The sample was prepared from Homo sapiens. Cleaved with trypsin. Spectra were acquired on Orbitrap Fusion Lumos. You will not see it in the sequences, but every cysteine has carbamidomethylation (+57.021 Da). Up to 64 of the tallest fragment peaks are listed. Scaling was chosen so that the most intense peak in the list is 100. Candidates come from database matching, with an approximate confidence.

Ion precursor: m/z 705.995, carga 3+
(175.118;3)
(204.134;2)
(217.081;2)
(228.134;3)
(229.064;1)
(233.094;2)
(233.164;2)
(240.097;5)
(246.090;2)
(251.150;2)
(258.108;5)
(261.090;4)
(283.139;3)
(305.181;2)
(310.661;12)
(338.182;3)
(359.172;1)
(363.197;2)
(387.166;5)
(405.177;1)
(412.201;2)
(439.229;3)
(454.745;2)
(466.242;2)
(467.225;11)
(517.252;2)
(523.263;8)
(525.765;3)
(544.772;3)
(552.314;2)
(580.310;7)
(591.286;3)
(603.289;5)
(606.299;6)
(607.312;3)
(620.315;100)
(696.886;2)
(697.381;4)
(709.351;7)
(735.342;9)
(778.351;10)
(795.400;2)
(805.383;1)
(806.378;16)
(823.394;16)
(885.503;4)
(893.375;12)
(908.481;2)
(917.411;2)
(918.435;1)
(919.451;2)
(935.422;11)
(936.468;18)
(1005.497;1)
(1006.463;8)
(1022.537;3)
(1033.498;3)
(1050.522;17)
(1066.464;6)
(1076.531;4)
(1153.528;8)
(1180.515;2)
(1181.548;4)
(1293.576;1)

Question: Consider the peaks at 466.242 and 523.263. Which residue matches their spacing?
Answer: The observed gap, 57.021, agrees with the residue mass of glycine (G), 57.021.

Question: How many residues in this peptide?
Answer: It contains 18 residues.

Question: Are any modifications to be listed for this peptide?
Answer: No reportable modification.

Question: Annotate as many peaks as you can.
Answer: 620.32 is y5; 1050.52 is b9; 823.39 is b7; 806.38 is y7; 310.66 is y5(2+); 467.23 is b4; 935.42 is y8; 735.34 is y6; 523.26 is y4; 1006.46 is y17-NH3(2+); 580.31 is b5; 709.35 is b6; 1066.46 is y9; 603.29 is y5-NH3; 261.09 is internal ME; 1033.50 is b9-NH3; 175.12 is y1; 228.13 is internal NL; 525.77 is b9(2+); 283.14 is internal PGQ; 338.18 is y2; 439.23 is a4; 591.29 is b10(2+); 917.41 is y8-H2O; 795.40 is a7; 251.15 is internal LH; 217.08 is b2; 552.31 is a5; 1180.52 is y10; 919.45 is b8-NH3; 517.25 is b9-NH3(2+); 233.09 is internal ME-CO; 246.09 is internal NM; 466.24 is y3; 412.20 is b7(2+); 805.38 is b7-H2O; 359.17 is y6-H2O(2+)

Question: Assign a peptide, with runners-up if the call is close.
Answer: SELHIENLNMEADPGQYR, secure, 99%
Probably co-isolated: EQFLDGDGWTSR, 2+, precursor 705.82. Ions: 258.11 is b2; 363.20 is y3; 405.18 is b3; 606.30 is y5; 778.35 is y7; 893.38 is y8; 1153.53 is y10